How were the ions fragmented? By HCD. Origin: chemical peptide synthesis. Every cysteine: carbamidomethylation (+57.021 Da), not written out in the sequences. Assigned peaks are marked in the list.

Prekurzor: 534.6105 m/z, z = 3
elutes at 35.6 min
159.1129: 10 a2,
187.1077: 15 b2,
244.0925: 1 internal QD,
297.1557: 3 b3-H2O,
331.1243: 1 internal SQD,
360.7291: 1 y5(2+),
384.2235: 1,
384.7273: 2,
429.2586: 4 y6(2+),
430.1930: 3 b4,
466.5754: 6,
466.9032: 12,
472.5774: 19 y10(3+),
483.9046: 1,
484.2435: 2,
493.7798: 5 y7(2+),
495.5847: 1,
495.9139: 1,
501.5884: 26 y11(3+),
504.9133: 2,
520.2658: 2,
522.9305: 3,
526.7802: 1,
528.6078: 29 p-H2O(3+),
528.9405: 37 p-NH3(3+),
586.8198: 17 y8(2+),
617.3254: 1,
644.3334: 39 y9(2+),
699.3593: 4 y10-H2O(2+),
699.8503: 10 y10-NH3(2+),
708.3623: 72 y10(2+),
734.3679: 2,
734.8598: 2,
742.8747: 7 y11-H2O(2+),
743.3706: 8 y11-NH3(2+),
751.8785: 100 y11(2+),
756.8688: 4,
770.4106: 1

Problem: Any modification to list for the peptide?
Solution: None.

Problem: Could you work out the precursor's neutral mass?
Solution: From (m/z − 1.00728) × 3 we get 1600.810 Da.

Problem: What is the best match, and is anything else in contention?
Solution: VSQDWEHLIRYR, 99%